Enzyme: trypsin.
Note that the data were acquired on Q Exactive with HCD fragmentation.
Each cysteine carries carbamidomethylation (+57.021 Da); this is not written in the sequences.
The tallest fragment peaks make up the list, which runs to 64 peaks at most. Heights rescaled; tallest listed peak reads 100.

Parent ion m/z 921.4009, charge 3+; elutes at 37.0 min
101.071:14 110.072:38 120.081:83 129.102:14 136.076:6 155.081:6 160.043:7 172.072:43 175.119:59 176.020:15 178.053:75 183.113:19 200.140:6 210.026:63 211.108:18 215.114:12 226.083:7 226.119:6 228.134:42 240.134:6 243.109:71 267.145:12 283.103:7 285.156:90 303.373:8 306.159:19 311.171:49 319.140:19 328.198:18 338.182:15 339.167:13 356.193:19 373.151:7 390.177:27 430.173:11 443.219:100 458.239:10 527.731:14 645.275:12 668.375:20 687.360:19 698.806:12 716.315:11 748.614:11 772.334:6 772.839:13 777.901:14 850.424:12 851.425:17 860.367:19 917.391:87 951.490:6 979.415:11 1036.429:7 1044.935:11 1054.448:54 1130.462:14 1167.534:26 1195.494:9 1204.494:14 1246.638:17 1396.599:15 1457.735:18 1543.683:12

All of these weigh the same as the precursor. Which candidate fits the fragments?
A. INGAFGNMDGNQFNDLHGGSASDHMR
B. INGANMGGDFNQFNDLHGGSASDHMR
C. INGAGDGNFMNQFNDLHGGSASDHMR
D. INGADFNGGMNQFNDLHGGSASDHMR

Final answer: A, INGAFGNMDGNQFNDLHGGSASDHMR. Matched b and y ions per candidate: 20 for A, 17 for B, 17 for C and 17 for D.

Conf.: 99%
Peak assignments:
  175.119 y1 +R
  306.159 y2 +M
  443.219 y3 +H
  645.275 y5 +SD
  716.315 y6 +A
  860.367 y8 +GS
  917.391 y9 +G
  1054.448 y10 +H
  527.731 y10 2+
  1167.534 y11 +L
  1396.599 y13 +ND
  698.806 y13 2+
  1543.683 y14 +F
  772.334 y14 2+
  979.415 y18 2+
  1044.935 y19 2+ +M
  1130.462 y21 2+ +GN
  228.134 b2 +IN
  285.156 b3 +G
  356.193 b4 +A
  1195.494 y22-NH3 2+
  211.108 b2-NH3
  267.145 b3-H2O
  338.182 b4-H2O
  339.167 b4-NH3
  200.140 a2
  328.198 a4
  172.072 internal-NG
  215.114 internal-NQ-CO
  243.109 internal-NQ
  319.140 internal-FGN
  390.177 internal-NQF
  101.071 Imm-Q
  110.072 Imm-H
  120.081 Imm-F